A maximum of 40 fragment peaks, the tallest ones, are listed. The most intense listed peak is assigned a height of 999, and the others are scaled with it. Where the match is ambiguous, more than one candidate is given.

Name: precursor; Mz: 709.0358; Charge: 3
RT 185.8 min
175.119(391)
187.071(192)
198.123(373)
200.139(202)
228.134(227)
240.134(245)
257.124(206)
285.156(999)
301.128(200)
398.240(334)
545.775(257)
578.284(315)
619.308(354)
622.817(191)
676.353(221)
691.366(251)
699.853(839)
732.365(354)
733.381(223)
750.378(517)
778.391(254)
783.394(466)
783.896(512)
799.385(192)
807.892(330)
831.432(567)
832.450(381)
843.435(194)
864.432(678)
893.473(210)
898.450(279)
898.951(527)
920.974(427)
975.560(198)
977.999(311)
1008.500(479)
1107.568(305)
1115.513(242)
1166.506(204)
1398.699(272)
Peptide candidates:
- [Carbamidomethyl]-INIIDTPGHVDFTIEVER - 75%
- another sequence or form - 25%
Neutral mass: 2124.086 Da
Peak assignments:
b(2): 285.156
y(12)²⁺: 699.853
y(15)²⁺: 864.432
y(13)²⁺: 750.378
y(8): 1008.500
y(16)²⁺: 920.974
y(1): 175.119
b(13)-NH3²⁺: 732.365
b(3): 398.240
y(14)²⁺: 807.892
y(17)²⁺: 977.999
y(9): 1107.568
y(12): 1398.699
y(9)-NH3²⁺: 545.775
internal NI: 228.134
y(7): 893.473
internal NI-CO: 200.139
y(14)-NH3²⁺: 799.385
y(10)²⁺: 622.817

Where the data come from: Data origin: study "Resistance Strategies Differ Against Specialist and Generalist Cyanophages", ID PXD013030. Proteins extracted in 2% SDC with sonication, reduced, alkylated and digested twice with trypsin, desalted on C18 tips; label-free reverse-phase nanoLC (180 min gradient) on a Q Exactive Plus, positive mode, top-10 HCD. Recorded for this sample: organism: Synechococcus; treatment: uninfected. Digest: trypsin. Which fragmentation method? HCD.